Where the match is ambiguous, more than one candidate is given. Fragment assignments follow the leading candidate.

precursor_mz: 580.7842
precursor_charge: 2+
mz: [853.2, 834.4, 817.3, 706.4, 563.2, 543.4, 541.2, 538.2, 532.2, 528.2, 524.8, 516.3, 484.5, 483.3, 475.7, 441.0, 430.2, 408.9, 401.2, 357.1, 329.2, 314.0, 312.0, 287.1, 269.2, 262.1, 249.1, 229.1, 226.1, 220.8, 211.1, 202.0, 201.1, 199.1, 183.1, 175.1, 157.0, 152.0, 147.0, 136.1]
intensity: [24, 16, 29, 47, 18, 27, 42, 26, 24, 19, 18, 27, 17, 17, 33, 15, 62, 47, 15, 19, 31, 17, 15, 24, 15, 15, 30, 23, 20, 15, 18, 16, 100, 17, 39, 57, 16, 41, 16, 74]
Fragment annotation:
147.0 y1
314.0 y2
528.2 y4
229.1 b2
357.1 b3
430.2 y4-H3PO4
543.4 y5-H3PO4
706.4 y6-H3PO4
834.4 y7-H3PO4
211.1 b2-H2O
201.1 a2
329.2 a3 or y3-H3PO4
136.1 Imm-Y
Candidate: DLQYITIS[+79.9663]K - 98%
Elemental formula: C49H82N11O19P; Mass error: +1.1 ppm; Cleavages seen: 5 of 8; Species: Mus musculus; Neutral mass: 1159.554 Da

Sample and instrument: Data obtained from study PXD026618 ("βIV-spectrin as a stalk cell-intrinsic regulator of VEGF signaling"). The sample was sourced from Mus musculus. The study asks how the cytoskeletal protein betaIV-spectrin regulates sprouting angiogenesis and VEGF receptor 2 signaling. Proteomes and phosphoproteomes of control and betaIV-spectrin knockdown (shRNA) mouse embryonic endothelial cells were compared by label-free LC-MS/MS. The sample: material: endothelial cells; extract: phosphopeptide enrichment, TiO2. Run on Orbitrap Fusion Lumos. Expect fragment mass errors of up to 0.5 m/z.